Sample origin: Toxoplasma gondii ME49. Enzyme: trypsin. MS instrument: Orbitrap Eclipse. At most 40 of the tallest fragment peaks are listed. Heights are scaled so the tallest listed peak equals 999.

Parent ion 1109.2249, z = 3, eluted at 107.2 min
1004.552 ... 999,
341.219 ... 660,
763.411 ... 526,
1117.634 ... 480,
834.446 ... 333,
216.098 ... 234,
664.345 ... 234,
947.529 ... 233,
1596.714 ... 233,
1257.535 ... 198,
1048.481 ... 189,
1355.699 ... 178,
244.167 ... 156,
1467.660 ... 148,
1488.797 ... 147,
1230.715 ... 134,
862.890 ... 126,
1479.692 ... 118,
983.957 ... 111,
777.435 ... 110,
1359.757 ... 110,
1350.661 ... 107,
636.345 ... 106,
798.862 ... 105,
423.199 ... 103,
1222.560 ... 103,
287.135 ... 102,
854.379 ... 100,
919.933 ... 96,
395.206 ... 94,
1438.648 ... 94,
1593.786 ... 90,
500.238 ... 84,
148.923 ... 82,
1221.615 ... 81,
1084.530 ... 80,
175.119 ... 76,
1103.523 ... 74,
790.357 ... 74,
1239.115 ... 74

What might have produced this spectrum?
TNASENPEEREPLEQIEEILGLAPSTHPPK
Posterior probability: 99%
Other possibilities: none found

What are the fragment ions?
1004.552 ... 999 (y10),
341.219 ... 660 (y3),
763.411 ... 526 (y7),
1117.634 ... 480 (y11),
834.446 ... 333 (y8),
216.098 ... 234 (b2),
664.345 ... 234 (?),
947.529 ... 233 (y9),
1596.714 ... 233 (b14),
1257.535 ... 198 (b11),
1048.481 ... 189 (b18(2+)),
1355.699 ... 178 (?),
244.167 ... 156 (y2),
1467.660 ... 148 (b13),
1488.797 ... 147 (y14),
1230.715 ... 134 (y12),
862.890 ... 126 (b15(2+)),
1479.692 ... 118 (?),
983.957 ... 111 (b17(2+)),
777.435 ... 110 (?),
1359.757 ... 110 (y13),
1350.661 ... 107 (?),
636.345 ... 106 (?),
798.862 ... 105 (b14(2+)),
423.199 ... 103 (int(PSTH)),
1222.560 ... 103 (?),
287.135 ... 102 (b3),
854.379 ... 100 (b15-17(2+)),
919.933 ... 96 (?),
395.206 ... 94 (?),
1438.648 ... 94 (?),
1593.786 ... 90 (?),
500.238 ... 84 (int(EQIE)),
148.923 ... 82 (?),
1221.615 ... 81 (?),
1084.530 ... 80 (?),
175.119 ... 76 (?),
1103.523 ... 74 (?),
790.357 ... 74 (b14-17(2+)),
1239.115 ... 74 (?)

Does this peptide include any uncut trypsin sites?
Yes; the enzyme missed 1, after R10.